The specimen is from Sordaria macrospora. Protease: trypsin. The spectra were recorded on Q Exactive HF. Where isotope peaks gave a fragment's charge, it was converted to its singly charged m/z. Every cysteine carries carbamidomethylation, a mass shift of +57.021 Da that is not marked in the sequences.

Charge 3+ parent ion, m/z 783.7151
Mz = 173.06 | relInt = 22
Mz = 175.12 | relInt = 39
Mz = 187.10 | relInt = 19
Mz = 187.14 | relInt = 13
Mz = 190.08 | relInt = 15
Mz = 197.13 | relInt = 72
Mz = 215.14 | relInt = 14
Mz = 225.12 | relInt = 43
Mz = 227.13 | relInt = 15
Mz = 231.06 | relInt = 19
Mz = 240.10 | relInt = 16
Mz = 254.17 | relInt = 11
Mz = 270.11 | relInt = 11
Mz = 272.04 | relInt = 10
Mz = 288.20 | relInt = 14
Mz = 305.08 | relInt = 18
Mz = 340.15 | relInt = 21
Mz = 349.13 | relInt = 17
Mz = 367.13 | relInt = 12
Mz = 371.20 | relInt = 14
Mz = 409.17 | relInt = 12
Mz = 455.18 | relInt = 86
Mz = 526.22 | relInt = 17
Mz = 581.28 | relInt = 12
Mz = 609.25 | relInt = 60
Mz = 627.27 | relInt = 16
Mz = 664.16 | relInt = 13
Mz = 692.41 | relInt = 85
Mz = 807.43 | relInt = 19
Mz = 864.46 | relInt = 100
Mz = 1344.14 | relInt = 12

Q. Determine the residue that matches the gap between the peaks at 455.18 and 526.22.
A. For a gap of 71.04, the match is alanine (A), with residue mass 71.04.

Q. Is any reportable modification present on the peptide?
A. Yes, it bears cyclisation to pyroglutamate on the N-terminus.

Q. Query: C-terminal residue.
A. Arginine, R.

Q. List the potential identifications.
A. [-17.0265]-QIDDATLEQLNNFGDGSFILR [99%]

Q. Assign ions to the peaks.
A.
- 173.06: internal GD
- 175.12: y1+
- 187.14: internal TL-CO
- 197.13: a2+
- 215.14: internal TL
- 225.12: b2+
- 231.06: internal DD
- 288.20: y2+
- 340.15: b3+
- 371.20: internal LEQ
- 455.18: b4+
- 526.22: b5+
- 609.25: b6-H2O+
- 627.27: b6+
- 692.41: y6+
- 807.43: y7+
- 864.46: y8+

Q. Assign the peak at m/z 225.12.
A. The signal at m/z 225.12 corresponds to b2+, namely the first 2 residues (QI), charge 1+.

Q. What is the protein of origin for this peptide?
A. 1,3-beta-glucan synthase (SMACR_05918, A0A8S9A113), residues 1888 to 1908.

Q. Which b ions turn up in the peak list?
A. b2, b3, b4, b5 and b6.

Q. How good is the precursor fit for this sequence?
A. Computed m/z 783.7168, giving -2.1 ppm error.